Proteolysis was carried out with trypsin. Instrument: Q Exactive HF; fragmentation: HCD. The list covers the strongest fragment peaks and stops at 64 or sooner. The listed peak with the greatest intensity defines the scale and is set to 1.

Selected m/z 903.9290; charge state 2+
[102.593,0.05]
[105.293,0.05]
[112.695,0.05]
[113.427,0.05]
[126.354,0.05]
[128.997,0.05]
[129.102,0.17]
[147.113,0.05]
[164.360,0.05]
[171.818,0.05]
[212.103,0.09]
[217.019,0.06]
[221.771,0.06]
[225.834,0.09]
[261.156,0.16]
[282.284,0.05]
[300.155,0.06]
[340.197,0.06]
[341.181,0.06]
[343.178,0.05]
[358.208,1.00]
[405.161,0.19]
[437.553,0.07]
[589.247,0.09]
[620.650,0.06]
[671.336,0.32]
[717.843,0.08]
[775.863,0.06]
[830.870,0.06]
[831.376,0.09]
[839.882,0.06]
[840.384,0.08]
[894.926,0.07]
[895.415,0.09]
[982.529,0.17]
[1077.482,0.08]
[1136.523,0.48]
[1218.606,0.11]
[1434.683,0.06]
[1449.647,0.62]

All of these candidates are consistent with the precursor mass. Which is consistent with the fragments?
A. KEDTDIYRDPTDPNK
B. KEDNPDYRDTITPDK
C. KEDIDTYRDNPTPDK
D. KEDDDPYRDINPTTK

Which one? A, KEDTDIYRDPTDPNK.

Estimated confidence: 0.99
Ion assignments:
m/z 147.113: y1 +K
m/z 261.156: y2 +N
m/z 358.208: y3 +P
m/z 671.336: y6 +PTD
m/z 1218.606: y10
m/z 1434.683: y12 +TD
m/z 717.843: y12 2+
m/z 839.882: y14 2+ +ED
m/z 589.247: b5
m/z 1136.523: b9
m/z 1449.647: b12 +PTD
m/z 830.870: b14 2+ +PN
m/z 129.102: y1-H2O
m/z 340.197: y3-H2O
m/z 341.181: y3-NH3
m/z 831.376: y14-NH3 2+
m/z 894.926: precursor-H2O 2+
m/z 895.415: precursor-NH3 2+
m/z 212.103: internal PN
m/z 840.384: y14 2+ 13C